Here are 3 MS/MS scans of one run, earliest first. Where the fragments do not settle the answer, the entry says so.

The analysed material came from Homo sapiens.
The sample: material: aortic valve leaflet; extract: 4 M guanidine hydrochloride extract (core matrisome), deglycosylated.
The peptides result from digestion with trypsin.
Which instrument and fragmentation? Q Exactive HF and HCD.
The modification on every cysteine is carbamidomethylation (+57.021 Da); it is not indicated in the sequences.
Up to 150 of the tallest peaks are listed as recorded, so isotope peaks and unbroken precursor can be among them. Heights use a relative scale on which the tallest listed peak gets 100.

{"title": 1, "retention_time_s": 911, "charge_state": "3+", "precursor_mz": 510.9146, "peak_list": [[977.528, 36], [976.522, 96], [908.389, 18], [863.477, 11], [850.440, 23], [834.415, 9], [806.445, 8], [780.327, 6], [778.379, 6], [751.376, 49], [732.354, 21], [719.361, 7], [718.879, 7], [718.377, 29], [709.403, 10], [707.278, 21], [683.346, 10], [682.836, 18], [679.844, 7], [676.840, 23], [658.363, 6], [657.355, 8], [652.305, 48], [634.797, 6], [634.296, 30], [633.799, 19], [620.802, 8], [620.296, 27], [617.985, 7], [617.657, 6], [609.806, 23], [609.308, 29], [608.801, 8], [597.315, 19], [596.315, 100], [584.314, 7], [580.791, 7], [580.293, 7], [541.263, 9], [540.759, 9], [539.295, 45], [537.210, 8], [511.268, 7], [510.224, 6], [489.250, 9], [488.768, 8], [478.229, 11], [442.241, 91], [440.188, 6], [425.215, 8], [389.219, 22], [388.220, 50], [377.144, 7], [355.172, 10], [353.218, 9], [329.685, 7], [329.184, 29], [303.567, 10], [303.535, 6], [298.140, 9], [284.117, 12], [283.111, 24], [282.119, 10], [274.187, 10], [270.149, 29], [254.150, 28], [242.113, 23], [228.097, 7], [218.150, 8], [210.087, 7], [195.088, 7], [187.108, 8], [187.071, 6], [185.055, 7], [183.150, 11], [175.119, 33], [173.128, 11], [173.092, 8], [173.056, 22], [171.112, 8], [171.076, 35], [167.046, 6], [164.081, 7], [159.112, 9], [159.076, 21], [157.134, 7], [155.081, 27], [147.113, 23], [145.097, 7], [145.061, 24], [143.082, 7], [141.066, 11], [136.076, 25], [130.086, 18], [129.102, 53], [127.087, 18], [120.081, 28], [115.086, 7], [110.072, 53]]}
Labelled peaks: nothing assigned
Sequences that fit: unassigned

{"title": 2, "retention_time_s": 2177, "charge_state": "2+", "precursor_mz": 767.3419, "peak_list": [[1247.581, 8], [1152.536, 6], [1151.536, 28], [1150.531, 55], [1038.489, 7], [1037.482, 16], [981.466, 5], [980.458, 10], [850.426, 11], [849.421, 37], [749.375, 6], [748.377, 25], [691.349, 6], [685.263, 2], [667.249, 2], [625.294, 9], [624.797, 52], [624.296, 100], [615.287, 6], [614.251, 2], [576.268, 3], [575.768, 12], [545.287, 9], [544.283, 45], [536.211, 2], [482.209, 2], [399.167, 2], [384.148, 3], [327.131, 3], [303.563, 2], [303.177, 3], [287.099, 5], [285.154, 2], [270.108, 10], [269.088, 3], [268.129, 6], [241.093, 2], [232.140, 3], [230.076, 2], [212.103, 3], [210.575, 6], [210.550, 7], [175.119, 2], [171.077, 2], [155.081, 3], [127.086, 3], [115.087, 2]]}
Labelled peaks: nothing assigned
Sequences that fit: none found

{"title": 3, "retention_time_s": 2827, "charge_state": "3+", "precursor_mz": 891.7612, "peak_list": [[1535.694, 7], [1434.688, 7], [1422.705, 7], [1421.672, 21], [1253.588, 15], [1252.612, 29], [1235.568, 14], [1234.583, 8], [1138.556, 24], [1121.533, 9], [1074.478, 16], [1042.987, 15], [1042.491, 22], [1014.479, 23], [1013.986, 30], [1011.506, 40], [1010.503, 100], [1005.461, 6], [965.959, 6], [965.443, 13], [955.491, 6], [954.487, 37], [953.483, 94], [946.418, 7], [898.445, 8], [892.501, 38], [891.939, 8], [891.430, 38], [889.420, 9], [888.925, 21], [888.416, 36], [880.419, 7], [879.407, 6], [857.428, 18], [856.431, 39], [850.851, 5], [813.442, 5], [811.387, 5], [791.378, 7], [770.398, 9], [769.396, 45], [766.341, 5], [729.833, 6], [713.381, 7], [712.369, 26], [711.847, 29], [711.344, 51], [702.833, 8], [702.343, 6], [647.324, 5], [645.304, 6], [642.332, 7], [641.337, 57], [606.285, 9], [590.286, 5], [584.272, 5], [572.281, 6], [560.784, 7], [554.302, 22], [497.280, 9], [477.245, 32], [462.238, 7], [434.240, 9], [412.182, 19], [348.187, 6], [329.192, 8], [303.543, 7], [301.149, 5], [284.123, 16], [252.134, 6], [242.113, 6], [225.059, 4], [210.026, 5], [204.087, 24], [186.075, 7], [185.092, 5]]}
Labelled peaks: nothing assigned
Sequences that fit: unidentified